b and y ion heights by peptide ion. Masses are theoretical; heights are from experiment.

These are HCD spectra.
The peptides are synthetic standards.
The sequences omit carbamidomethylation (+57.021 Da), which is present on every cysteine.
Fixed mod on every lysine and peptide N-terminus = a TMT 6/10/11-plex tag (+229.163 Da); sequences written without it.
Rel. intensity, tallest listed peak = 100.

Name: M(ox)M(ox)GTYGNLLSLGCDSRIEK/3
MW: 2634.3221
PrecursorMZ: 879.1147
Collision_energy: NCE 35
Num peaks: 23
376.276 32 y1
377.206 7 b1
431.271 100 y5²⁺
505.318 14 y2
597.311 7 y8²⁺
618.402 14 y3
653.853 7 y9²⁺
697.369 7 y10²⁺
753.911 7 y11²⁺
810.453 4 y12²⁺
861.536 25 y5
867.474 4 y13²⁺
895.985 11 y14²⁺
977.517 25 y15²⁺
1016.438 7 b7
1028.041 4 y16²⁺
1056.552 14 y17²⁺
1130.069 4 y18²⁺
1136.593 4 y7
1193.615 14 y8
1306.699 7 y9
1393.731 14 y10
1506.815 7 y11

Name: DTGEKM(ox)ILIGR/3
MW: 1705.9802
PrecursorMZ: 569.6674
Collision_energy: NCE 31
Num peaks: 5
175.119 100 y1
568.805 50 b6²⁺
625.347 50 b7²⁺
681.902 100 y10²⁺
766.942 50 b10²⁺

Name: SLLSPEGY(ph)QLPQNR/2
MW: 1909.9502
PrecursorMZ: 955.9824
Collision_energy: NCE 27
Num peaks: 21
175.119 19 y1
289.162 11 y2
317.202 26 b1
417.220 3 y3
430.286 40 b2
514.273 82 y4
543.370 92 b3
627.357 11 y5
630.402 100 b4
727.455 2 b5
755.416 5 y6
856.498 28 b6
913.519 3 b7
1055.467 26 y8
1156.549 4 b8
1281.562 57 y10
1284.607 10 b9
1368.594 43 y11
1397.692 40 b10
1594.762 6 y13
1736.846 4 b13

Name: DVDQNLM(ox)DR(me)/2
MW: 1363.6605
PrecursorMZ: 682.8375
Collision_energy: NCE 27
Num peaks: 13
189.135 79 y1
304.162 5 y2
345.197 26 b1
444.266 13 b2
559.292 100 b3
687.351 10 b4
801.394 12 b5
806.383 38 y6
914.478 13 b6
921.409 8 y7
1020.478 5 y8
1061.513 6 b7
1176.540 28 b8

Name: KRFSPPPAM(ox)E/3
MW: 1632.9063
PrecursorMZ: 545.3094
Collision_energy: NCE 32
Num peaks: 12
148.060 18 y1
295.096 30 y2
372.268 1 b2²⁺
463.186 4 y4
489.318 10 b4²⁺
537.845 3 b5²⁺
560.238 1 y5
586.371 14 b6²⁺
634.898 11 b7²⁺
657.291 1 y6
670.416 100 b8²⁺
743.934 9 b9²⁺

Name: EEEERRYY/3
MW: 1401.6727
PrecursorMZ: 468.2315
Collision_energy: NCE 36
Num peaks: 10
182.081 46 y1
329.177 26 y4²⁺
359.213 58 b1
393.698 66 y5²⁺
458.220 20 y6²⁺
488.255 95 b2
501.246 28 y3
522.741 22 y7²⁺
617.298 100 b3
746.341 28 b4

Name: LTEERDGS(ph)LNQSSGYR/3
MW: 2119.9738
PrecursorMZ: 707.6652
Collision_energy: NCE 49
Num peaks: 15
175.119 100 y1
338.182 8 y2
343.254 37 b1
395.204 11 y3
429.748 7 b5²⁺
444.302 22 b2
482.236 13 y4
487.261 11 b6²⁺
515.772 6 b7²⁺
569.268 17 y5
573.345 31 b3
697.326 8 y6
702.387 13 b4
811.369 11 y7
924.453 6 y8

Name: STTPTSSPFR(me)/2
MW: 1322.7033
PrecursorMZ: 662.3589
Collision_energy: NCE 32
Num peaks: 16
189.135 100 y1
317.202 53 b1
336.203 4 y2
403.214 11 y7²⁺
418.250 42 b2
433.256 13 y3
519.298 86 b3
607.320 7 y5
708.367 6 y6
717.398 22 b5
804.430 21 b6
805.420 76 y7
891.462 57 b7
906.468 19 y8
1007.516 29 y9
1135.583 24 b9

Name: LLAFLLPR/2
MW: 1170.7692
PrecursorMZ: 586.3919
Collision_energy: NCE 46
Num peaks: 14
175.119 33 y1
272.172 39 y2
323.208 1 y5²⁺
343.254 49 b1
385.256 7 y3
456.338 43 b2
498.340 6 y4
527.375 100 b3
645.408 6 y5
674.444 80 b4
716.445 10 y6
787.528 18 b5
829.529 13 y7
900.612 1 b6

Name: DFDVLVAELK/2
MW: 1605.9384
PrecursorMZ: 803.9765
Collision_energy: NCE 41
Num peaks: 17
345.197 29 b1
376.276 23 y1
489.360 18 y2
492.266 7 b2
607.292 100 b3
618.402 9 y3
689.440 18 y4
706.361 40 b4
788.508 9 y5
819.445 39 b5
901.592 6 y6
918.513 16 b6
989.551 8 b7
1000.660 4 y7
1115.687 1 y8
1118.593 5 b8
1262.756 1 y9

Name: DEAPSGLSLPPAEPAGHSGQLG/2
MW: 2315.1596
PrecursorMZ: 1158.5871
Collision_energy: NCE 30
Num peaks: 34
345.197 11 b1
461.235 1 y5
474.240 15 b2
545.277 31 b3
598.294 10 y6
642.330 1 b4
655.316 11 y7
726.353 2 y8
729.362 9 b5
786.383 6 b6
823.406 52 y9
899.467 19 b7
928.473 12 b17²⁺
952.448 5 y10
971.989 11 b18²⁺
986.499 35 b8
1000.500 6 b19²⁺
1023.485 3 y11
1064.529 22 b20²⁺
1099.583 100 b9
1120.538 11 y12
1121.071 15 b21²⁺
1196.636 6 b10
1217.591 86 y13
1330.675 4 y14
1364.726 4 b12
1417.707 4 y15
1493.769 20 b13
1530.791 1 y16
1587.812 1 y17
1661.858 2 b15
1718.880 2 b16
1771.897 4 y19
1842.934 1 y20

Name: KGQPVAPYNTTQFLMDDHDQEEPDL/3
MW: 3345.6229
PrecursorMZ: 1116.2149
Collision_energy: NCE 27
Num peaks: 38
247.129 8 y2
344.182 100 y3
386.758 17 b3²⁺
435.284 4 b4²⁺
473.224 7 y4
484.818 42 b5²⁺
520.337 100 b6²⁺
568.863 5 b7²⁺
587.428 2 b1
650.395 17 b8²⁺
707.416 23 b9²⁺
730.325 2 y6
757.940 30 b10²⁺
772.508 15 b3
808.464 25 b11²⁺
845.352 2 y7
872.493 46 b12²⁺
946.028 37 b13²⁺
968.629 17 b5
982.411 7 y8
1039.666 39 b6
1068.090 13 b15²⁺
1097.438 7 y9
1125.603 14 b16²⁺
1154.489 11 y19²⁺
1183.117 11 b17²⁺
1190.008 2 y20²⁺
1212.465 10 y10
1251.646 5 b18²⁺
1288.068 2 y22²⁺
1299.782 4 b8
1309.160 8 b19²⁺
1343.506 10 y11
1373.189 4 b20²⁺
1413.825 4 b9
1456.590 7 y12
1502.232 35 b22²⁺
1603.658 5 y13

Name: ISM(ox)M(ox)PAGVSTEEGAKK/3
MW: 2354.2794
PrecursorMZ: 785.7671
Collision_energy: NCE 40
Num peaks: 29
343.254 100 b1
367.270 8 y2²⁺
376.276 64 y1
402.789 10 y3²⁺
430.286 68 b2
431.300 78 y4²⁺
495.821 38 y5²⁺
560.342 26 y6²⁺
577.322 37 b3
610.866 24 y7²⁺
654.382 40 y8²⁺
703.916 12 y9²⁺
724.357 16 b4
732.427 28 y10²⁺
733.534 23 y2
767.946 12 y11²⁺
804.571 13 y3
816.472 97 y12²⁺
861.592 56 y4
889.990 1 y13²⁺
949.468 6 b7
990.635 31 y5
1119.677 22 y6
1220.725 23 y7
1307.757 55 y8
1406.826 6 y9
1463.847 15 y10
1534.884 5 y11
1631.937 12 y12

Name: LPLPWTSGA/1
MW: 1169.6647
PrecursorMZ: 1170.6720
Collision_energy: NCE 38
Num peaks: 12
234.108 3 y3
335.156 5 y4
343.254 100 b1
440.307 46 b2
521.235 4 y5
553.391 49 b3
618.288 24 y6
650.444 2 b4
731.372 2 y7
828.425 3 y8
836.523 4 b5
937.571 2 b6